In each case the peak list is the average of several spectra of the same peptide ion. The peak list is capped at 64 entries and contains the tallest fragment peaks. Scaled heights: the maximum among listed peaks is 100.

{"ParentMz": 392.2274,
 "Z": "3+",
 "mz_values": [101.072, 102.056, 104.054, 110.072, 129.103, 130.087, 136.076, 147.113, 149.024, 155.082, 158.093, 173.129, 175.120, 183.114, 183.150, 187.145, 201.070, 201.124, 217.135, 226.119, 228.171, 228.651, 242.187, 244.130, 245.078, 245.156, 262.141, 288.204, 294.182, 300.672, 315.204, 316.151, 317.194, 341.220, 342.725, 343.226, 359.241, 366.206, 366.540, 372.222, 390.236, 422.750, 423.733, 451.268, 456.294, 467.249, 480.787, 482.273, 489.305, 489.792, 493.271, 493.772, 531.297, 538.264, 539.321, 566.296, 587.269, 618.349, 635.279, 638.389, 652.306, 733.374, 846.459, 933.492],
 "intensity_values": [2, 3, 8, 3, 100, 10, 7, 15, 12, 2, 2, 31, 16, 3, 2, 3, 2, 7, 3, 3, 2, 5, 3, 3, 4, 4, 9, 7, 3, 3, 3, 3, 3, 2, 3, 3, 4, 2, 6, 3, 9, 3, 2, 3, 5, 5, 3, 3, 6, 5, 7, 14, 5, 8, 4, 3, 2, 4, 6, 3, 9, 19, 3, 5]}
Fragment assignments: y1+ +K at 147.113; y2+ +D at 262.141; y3+ +K at 390.236; y4+ +V at 489.305; y4++ at 245.156; y5+ +E at 618.349; y6+ +D at 733.374; y7+ +L at 846.459; y7++ at 423.733; y8+ +S at 933.492; y8++ at 467.249; y9++ +K at 531.297; b2+ +LK at 242.187; y1-H2O+ at 129.103; y1-NH3+ at 130.087; y2-H2O+ at 244.130; y3-H2O+ at 372.222; y5-H2O++ at 300.672; b5-H2O+ at 539.321; SLD internal at 316.151; immonium E at 102.056
Shortlist:
* LKSLDEVKDK	0.99
Mods: none; Formula: C51H91N13O18; Theoretical neutral mass: 1173.6605 Da; Residues the ladder does not order: none

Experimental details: Sample: Escherichia coli. Tandem mass spectra were obtained by HCD.